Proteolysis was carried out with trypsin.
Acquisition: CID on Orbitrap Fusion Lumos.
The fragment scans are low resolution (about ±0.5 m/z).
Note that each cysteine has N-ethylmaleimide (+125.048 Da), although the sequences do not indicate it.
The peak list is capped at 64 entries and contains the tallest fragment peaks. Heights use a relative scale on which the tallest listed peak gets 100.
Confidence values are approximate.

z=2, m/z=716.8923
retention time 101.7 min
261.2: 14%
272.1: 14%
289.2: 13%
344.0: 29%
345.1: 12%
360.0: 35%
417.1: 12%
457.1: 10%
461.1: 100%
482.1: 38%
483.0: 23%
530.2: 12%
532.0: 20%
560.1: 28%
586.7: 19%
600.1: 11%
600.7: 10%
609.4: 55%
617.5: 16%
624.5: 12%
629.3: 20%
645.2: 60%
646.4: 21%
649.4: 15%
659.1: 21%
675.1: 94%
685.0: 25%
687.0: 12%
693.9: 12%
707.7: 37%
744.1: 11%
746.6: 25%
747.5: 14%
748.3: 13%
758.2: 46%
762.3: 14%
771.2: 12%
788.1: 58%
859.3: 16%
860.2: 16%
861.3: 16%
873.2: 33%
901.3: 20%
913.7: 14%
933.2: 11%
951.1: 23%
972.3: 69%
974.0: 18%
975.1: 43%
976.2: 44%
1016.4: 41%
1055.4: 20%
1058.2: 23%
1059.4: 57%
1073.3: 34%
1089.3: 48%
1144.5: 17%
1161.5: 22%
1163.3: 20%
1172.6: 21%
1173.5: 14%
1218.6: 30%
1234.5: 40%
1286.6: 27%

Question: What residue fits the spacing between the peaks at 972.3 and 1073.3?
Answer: The interval measures 101.0 and matches threonine (T), residue mass 101.0.

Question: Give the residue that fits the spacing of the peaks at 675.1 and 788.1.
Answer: They sit 113.0 apart, and that matches leucine or isoleucine (L/I) (residue mass 113.1).

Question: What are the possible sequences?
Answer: VVAFDLLDVTANR (99%)

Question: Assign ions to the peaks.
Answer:
y2 289.2
y3 360.0
y4 461.1
y5 560.1
y6 675.1
y7 788.1
y8 901.3
y9 1016.4
y10 1163.3
y11 1234.5
b4 417.1
b5 532.0
b6 645.2
b7 758.2
b8 873.2
b9 972.3
b10 1073.3
b11 1144.5
y7-NH3 771.2
b10-H2O 1055.4
precursor-H2O²⁺ 707.7
b6+i 646.4

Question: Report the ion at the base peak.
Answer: Peak m/z 461.1 -> y4: the last 4 residues (TANR), charge 1+.

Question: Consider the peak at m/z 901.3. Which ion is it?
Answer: At m/z 901.3: y8, corresponding to the last 8 residues (LLDVTANR), charge 1+.

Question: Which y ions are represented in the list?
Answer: y2, y3, y4, y5, y6, y7, y8, y9, y10 and y11.